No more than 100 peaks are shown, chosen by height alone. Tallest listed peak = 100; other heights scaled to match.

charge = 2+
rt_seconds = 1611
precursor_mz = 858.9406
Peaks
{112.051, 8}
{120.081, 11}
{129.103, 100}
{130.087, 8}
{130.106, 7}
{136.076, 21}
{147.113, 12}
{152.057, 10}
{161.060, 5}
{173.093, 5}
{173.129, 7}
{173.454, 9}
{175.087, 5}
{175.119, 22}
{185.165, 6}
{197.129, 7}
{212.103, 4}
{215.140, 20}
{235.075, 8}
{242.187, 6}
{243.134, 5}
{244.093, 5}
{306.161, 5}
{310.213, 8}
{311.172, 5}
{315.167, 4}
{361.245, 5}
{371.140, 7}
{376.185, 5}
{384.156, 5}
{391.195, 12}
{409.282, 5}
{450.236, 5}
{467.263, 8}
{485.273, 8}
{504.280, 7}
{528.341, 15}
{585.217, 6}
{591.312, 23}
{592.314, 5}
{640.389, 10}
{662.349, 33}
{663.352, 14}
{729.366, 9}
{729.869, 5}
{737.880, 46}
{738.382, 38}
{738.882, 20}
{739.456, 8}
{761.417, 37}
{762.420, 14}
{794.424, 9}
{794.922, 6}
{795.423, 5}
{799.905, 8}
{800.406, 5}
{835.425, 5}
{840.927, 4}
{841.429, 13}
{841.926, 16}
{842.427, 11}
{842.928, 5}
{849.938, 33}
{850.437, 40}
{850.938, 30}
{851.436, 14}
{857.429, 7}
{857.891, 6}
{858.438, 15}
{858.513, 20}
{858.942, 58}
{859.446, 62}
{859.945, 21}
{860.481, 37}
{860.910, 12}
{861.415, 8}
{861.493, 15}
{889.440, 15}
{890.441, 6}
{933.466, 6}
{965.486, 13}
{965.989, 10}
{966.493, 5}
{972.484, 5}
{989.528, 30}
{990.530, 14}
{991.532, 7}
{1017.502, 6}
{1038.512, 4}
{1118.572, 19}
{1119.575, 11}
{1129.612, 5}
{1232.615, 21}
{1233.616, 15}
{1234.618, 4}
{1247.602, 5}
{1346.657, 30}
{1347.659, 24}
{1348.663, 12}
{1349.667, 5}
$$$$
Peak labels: 175.119 y(1) +R; 391.195 y(3) +SE; 504.280 y(4) +L; 591.312 y(5) +S; 662.349 y(6) +A; 761.417 y(7) +V; 989.528 y(9) +EV; 1118.572 y(10) +E; 1232.615 y(11) +N; 1346.657 y(12) +N; 737.880 y(13)++ +K; 794.424 y(14)++ +I; 243.134 b(2) +EI; 485.273 b(4) +KN; 729.366 y(13)-NH3++; 467.263 b(4)-H2O; 1038.512 b(9)-NH3; 215.140 a(2); 849.938 precursor-H2O++; 850.437 precursor-NH3++; 858.942 precursor++; 242.187 int IK; 244.093 int NE; 592.314 y(5) iso1; 663.352 y(6) iso1; 729.869 y(13)-NH3++ iso1; 738.382 y(13)++ iso1; 738.882 y(13)++ iso2; 762.420 y(7) iso1; 794.922 y(14)++ iso1; 795.423 y(14)++ iso2; 850.938 precursor-NH3++ iso1; 851.436 precursor-NH3++ iso2; 859.446 precursor++ iso1; 859.945 precursor++ iso2; 990.530 y(9) iso1; 991.532 y(9) iso2; 1119.575 y(10) iso1; 1233.616 y(11) iso1; 1234.618 y(11) iso2; 1347.659 y(12) iso1; 1348.663 y(12) iso2; 1349.667 y(12) iso3
Potential peptides: {"EIKNNEEVVASLSER": 0.99}
PTMs: none
Molecular formula: C71H121N21O28
Theoretical neutral mass: 1715.8690 Da
Precursor mass error: -1.4 ppm
Explained intensity: 58%
Bond coverage: 12 of 14
Residues the ladder does not order: E7-V8, S13-E14

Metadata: Digestion enzyme: trypsin. Fragment spectra were generated by HCD and measured on Orbitrap Fusion Lumos.